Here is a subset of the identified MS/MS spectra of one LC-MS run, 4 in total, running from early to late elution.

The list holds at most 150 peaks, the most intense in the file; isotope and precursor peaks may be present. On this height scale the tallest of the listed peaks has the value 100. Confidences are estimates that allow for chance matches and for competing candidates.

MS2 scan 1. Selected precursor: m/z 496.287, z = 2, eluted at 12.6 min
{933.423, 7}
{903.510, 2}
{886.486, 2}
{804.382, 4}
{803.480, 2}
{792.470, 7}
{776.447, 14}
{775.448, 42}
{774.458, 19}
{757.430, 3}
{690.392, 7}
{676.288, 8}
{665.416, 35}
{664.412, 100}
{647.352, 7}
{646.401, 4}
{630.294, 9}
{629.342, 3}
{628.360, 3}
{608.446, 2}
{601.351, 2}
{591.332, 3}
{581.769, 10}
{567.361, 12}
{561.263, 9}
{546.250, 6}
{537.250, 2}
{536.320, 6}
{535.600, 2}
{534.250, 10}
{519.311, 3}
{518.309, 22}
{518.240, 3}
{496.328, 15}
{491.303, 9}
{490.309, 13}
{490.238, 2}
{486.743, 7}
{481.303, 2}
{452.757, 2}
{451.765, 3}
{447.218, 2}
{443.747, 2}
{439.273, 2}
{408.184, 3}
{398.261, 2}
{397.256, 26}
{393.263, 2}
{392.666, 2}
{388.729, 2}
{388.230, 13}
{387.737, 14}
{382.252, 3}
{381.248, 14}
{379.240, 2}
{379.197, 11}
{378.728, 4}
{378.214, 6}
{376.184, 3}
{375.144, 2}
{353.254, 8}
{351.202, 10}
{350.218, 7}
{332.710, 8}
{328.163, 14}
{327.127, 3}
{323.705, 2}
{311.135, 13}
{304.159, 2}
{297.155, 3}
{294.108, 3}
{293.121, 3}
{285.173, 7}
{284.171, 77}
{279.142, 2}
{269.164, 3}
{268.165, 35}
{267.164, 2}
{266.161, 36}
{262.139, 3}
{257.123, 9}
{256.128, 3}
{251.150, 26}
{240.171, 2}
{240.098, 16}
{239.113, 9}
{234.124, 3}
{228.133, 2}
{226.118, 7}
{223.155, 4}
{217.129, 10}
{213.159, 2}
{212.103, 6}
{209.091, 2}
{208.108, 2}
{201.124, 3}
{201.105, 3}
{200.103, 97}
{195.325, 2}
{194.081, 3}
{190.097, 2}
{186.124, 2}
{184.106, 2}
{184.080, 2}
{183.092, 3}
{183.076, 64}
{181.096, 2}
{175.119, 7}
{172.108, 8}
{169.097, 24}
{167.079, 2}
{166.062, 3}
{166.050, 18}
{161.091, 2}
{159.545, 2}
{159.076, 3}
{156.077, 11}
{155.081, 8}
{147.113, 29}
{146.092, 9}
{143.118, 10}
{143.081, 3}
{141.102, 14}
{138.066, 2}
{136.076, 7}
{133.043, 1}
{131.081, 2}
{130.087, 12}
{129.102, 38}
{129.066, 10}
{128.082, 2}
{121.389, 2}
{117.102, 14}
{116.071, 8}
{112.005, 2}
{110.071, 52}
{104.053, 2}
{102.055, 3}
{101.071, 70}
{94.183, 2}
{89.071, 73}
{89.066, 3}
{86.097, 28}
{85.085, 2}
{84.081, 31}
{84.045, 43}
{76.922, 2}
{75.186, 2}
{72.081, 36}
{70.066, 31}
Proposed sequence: AQQPAVIHK - confident, 99%
Assignments: 147.11 [y1+], 284.17 [y2+], 397.26 [y3+], 567.36 [y5+], 664.41 [y6+], 332.71 [y6++], 792.47 [y7+], 200.10 [b2+], 328.16 [b3+], 129.10 [y1-H2O+], 130.09 [y1-NH3+], 266.16 [y2-H2O+], 775.45 [y7-NH3+], 388.23 [y7-NH3++], 903.51 [y8-NH3+], 183.08 [b2-NH3+], 311.14 [b3-NH3+], 408.18 [b4-NH3+], 690.39 [b7-H2O+], 172.11 [a2+], 141.10 [int(PA-CO)], 169.10 [int(PA)], 213.16 [int(VI)], 223.16 [int(IH-CO)], 226.12 [int(QP)], 251.15 [int(IH)], 257.12 [int(QQ)], 268.17 [int(PAV)], 297.16 [int(QPA)], 350.22 [int(VIH)], 381.25 [int(PAVI)], 518.31 [int(PAVIH)], 70.07 [imm P], 72.08 [imm V], 84.05 [imm Q-NH3], 84.08 [imm K-NH3], 86.10 [imm L/I], 101.07 [imm Q], 110.07 [imm H], 85.09 [imm K-NH3 isotope], 184.08 [b2-NH3+ isotope], 201.11 [b2+ isotope], 267.16 [y2-H2O+ isotope], 285.17 [y2+ isotope], 382.25 [int(PAVI) isotope], 388.73 [y7-NH3++ isotope], 398.26 [y3+ isotope], 519.31 [int(PAVIH) isotope], 665.42 [y6+ isotope], 776.45 [y7-NH3+ isotope]

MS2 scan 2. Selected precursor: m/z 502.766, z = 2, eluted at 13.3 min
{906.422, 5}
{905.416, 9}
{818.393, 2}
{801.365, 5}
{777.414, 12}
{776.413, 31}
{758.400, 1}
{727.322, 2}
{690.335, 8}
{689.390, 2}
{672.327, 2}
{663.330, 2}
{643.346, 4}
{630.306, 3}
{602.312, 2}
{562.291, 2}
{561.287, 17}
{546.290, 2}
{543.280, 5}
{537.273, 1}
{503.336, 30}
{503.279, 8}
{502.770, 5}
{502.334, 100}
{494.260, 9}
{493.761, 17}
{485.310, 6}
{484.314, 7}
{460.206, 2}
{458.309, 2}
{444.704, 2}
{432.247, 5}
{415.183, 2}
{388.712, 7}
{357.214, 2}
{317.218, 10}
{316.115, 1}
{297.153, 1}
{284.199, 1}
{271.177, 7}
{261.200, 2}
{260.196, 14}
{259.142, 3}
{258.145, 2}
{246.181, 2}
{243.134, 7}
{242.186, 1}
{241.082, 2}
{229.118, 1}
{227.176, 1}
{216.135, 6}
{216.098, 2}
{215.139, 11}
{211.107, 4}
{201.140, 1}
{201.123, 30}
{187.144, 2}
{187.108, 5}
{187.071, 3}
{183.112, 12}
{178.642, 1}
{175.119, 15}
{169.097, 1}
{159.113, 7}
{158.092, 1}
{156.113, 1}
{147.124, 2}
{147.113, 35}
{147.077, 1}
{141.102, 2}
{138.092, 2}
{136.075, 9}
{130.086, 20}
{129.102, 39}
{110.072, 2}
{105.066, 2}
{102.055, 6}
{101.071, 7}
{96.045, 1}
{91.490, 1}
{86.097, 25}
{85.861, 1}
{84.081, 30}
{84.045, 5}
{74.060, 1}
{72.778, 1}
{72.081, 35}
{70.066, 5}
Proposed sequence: EVSKEDGLK - confident, 99%
Assignments: 147.11 [y1+], 260.20 [y2+], 317.22 [y3+], 432.25 [y4+], 561.29 [y5+], 689.39 [y6+], 776.41 [y7+], 388.71 [y7++], 229.12 [b2+], 129.10 [y1-H2O+], 130.09 [y1-NH3+], 242.19 [y2-H2O+], 543.28 [y5-H2O+], 758.40 [y7-H2O+], 211.11 [b2-H2O+], 727.32 [b7-H2O+], 102.06 [a1+], 201.12 [a2+], 493.76 [p-H2O++], 502.77 [p++], 159.11 [int(VS-CO)], 169.10 [int(VS-H2O)], 187.11 [int(VS)], 216.14 [int(SK)], 258.15 [int(KE)], 415.18 [int(EDGL)], 460.21 [int(SKED)], 72.08 [imm V], 84.05 [imm E-H2O], 84.08 [imm K-NH3], 86.10 [imm L/I], 261.20 [y2+ isotope], 494.26 [p-H2O++ isotope], 562.29 [y5+ isotope], 777.41 [y7+ isotope]

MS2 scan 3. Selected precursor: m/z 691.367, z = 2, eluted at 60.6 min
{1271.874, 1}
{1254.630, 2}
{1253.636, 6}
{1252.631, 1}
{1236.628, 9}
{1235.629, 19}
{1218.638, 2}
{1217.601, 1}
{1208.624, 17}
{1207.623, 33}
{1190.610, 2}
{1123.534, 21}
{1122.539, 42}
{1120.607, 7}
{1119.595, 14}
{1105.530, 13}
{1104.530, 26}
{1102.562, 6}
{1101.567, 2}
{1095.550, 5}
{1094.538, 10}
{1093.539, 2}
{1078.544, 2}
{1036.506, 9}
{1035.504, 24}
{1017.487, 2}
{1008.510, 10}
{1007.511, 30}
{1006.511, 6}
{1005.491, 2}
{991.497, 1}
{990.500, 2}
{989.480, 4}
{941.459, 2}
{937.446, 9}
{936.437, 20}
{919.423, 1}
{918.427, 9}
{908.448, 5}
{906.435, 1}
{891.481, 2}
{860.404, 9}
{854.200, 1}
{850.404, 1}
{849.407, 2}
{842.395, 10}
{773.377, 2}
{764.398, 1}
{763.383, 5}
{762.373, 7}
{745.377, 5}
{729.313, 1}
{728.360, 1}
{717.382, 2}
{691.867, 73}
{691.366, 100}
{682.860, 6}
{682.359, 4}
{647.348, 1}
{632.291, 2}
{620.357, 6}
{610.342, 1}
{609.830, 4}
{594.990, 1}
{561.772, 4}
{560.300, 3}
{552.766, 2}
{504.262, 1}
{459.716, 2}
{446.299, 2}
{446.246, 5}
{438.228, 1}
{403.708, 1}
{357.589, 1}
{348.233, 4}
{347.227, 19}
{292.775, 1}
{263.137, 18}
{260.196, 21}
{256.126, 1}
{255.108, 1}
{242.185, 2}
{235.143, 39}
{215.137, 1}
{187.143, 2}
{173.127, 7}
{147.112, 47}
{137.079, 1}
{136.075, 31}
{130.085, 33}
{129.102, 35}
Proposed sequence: YVLDRDSSVSLK - confident, 99%
Assignments: 147.11 [y1+], 260.20 [y2+], 347.23 [y3+], 446.30 [y4+], 620.36 [y6+], 891.48 [y8+], 446.25 [y8++], 1006.51 [y9+], 1119.60 [y10+], 560.30 [y10++], 609.83 [y11++], 263.14 [b2+], 647.35 [b5+], 762.37 [b6+], 849.41 [b7+], 936.44 [b8+], 1035.50 [b9+], 1122.54 [b10+], 561.77 [b10++], 1235.63 [b11+], 129.10 [y1-H2O+], 130.09 [y1-NH3+], 242.19 [y2-H2O+], 989.48 [y9-NH3+], 1102.56 [y10-NH3+], 918.43 [b8-H2O+], 459.72 [b8-H2O++], 1017.49 [b9-H2O+], 1104.53 [b10-H2O+], 552.77 [b10-H2O++], 1217.60 [b11-H2O+], 235.14 [a2+], 908.45 [a8+], 1007.51 [a9+], 1094.54 [a10+], 1207.62 [a11+], 682.36 [p-H2O++], 691.37 [p++], 136.08 [imm Y], 137.08 [imm Y isotope], 348.23 [y3+ isotope], 682.86 [p-H2O++ isotope], 691.87 [p++ isotope], 763.38 [b6+ isotope], 850.40 [b7+ isotope], 919.42 [b8-H2O+ isotope], 937.45 [b8+ isotope], 1008.51 [a9+ isotope], 1036.51 [b9+ isotope], 1095.55 [a10+ isotope], 1105.53 [b10-H2O+ isotope], 1120.61 [y10+ isotope], 1123.53 [b10+ isotope], 1208.62 [a11+ isotope], 1236.63 [b11+ isotope]

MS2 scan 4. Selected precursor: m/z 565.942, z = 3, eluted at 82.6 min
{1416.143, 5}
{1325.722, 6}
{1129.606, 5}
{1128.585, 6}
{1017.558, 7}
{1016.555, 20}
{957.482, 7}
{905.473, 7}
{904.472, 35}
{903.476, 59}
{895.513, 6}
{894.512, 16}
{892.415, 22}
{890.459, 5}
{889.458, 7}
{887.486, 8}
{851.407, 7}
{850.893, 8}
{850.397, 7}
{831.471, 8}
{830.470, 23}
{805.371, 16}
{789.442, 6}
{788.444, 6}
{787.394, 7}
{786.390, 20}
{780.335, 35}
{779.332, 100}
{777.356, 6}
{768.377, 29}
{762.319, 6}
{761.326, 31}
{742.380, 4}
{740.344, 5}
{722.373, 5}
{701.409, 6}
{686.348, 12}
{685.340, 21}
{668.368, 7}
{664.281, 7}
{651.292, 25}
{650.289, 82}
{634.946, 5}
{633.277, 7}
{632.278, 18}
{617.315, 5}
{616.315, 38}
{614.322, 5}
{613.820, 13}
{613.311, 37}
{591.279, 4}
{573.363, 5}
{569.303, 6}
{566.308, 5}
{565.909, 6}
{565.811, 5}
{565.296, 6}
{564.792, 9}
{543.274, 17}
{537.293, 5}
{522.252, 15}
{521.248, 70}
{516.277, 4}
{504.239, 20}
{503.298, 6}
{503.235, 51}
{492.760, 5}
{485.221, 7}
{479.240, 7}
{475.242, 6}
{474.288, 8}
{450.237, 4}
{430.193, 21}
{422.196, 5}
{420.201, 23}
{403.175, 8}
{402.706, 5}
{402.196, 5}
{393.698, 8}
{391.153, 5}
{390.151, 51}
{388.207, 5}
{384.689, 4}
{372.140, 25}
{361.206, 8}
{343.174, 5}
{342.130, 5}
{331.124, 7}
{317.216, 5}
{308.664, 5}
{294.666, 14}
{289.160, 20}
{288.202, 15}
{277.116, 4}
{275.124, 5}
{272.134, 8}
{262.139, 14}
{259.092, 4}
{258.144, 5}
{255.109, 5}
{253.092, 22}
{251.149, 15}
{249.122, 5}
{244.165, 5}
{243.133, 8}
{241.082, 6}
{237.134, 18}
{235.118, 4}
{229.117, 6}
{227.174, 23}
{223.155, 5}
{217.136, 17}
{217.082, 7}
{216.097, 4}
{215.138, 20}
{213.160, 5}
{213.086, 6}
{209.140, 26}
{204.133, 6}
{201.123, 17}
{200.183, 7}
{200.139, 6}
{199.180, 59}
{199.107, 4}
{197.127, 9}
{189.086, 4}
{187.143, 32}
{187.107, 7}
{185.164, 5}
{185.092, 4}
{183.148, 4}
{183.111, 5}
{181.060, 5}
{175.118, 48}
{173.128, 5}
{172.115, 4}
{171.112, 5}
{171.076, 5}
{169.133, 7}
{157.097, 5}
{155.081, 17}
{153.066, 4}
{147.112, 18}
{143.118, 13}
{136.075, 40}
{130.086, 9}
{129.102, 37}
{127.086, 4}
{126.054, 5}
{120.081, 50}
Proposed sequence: DHHLLSTLEETMNR - confident, 99%
Assignments: 175.12 [y1+], 289.16 [y2+], 420.20 [y3+], 521.25 [y4+], 650.29 [y5+], 779.33 [y6+], 892.42 [y7+], 253.09 [b2+], 390.15 [b3+], 503.24 [b4+], 616.32 [b5+], 308.66 [b5++], 402.71 [b7++], 272.13 [y2-NH3+], 403.18 [y3-NH3+], 632.28 [y5-H2O+], 761.33 [y6-H2O+], 372.14 [b3-H2O+], 485.22 [b4-H2O+], 685.34 [b6-H2O+], 343.17 [b6-H2O++], 786.39 [b7-H2O+], 393.70 [b7-H2O++], 450.24 [b8-H2O++], 475.24 [a4+], 171.08 [int(ST-H2O)], 173.13 [int(LS-CO)], 183.11 [int(LS-H2O)], 187.14 [int(TL-CO)], 189.09 [int(ST)], 197.13 [int(TL-H2O)], 199.18 [int(LL-CO)], 201.12 [int(LS)], 215.14 [int(TL)], 223.16 [int(HL-CO)], 227.17 [int(LL)], 241.08 [int(EE-H2O)], 243.13 [int(LE)], 251.15 [int(HL)], 259.09 [int(EE)], 275.12 [int(HH)], 388.21 [int(HHL)], 200.18 [int(LL-CO) isotope], 391.15 [b3+ isotope], 504.24 [b4+ isotope], 522.25 [y4+ isotope], 617.32 [b5+ isotope], 633.28 [y5-H2O+ isotope], 651.29 [y5+ isotope], 686.35 [b6-H2O+ isotope], 780.34 [y6+ isotope], 787.39 [b7-H2O+ isotope]

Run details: Sample species: Mytilus edulis. Conditions of this sample: material: digestive gland mitochondria; extract: phosphoprotein enrichment; treatment: hypoxia-reoxygenation (10 min anoxia, 15 min reoxygenation). The protein sample was treated with trypsin for digestion. The instrument was Q Exactive.